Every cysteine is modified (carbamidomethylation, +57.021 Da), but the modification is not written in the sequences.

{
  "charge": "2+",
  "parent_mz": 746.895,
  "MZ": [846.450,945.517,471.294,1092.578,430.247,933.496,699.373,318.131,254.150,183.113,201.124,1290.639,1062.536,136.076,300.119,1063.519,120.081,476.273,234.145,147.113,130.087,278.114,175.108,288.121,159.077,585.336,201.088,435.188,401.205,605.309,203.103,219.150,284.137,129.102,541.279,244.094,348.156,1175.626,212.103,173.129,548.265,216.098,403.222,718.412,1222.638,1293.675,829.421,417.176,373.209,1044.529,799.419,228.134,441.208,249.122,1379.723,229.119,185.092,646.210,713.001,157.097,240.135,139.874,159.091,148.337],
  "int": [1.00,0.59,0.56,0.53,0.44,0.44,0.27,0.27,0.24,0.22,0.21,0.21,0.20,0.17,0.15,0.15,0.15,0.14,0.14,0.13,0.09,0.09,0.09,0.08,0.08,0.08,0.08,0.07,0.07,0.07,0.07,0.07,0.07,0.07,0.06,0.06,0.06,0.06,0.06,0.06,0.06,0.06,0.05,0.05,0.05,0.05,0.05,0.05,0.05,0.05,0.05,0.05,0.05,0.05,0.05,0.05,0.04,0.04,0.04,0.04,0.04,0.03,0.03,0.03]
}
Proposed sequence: LSAEFVFNNPNIK
Certainty: near certain
Formula: C69H105N17O20
Theoretical neutral mass: 1491.7722 Da
Explained intensity: 55%
Bond coverage: 8 of 12
Order not shown by the fragments: L1-S2, A3-E4, P10-I12
Peak annotations: imm. F at 120.081; y1-H2O at 129.102; y1-NH3 at 130.087; y1 at 147.113; internal SA at 159.077; a2 at 173.129; b2-H2O at 183.113; internal AE at 201.088; b2 at 201.124; internal NP at 212.103; internal NI at 228.134; b3-H2O at 254.150; internal SAE at 288.121; internal AEF at 348.156; a4 at 373.209; b4 at 401.205; internal SAEF at 435.188; y4 at 471.294; y5 at 585.336; y6 at 699.373; y7-NH3 at 829.421; y7 at 846.450; y8 at 945.517; y9 at 1092.578

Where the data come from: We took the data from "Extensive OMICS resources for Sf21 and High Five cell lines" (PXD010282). Organisms in this study: Spodoptera frugiperda and Trichoplusia ni. Sample conditions: strain: High Five; material: cells; extract: tryptic peptides, high pH reversed-phase prefractionated; method: MaxQuant Andromeda peak list, HCD FTMS. Enzyme: trypsin. Fragments with a clear isotope pattern were recalculated as singly charged ions.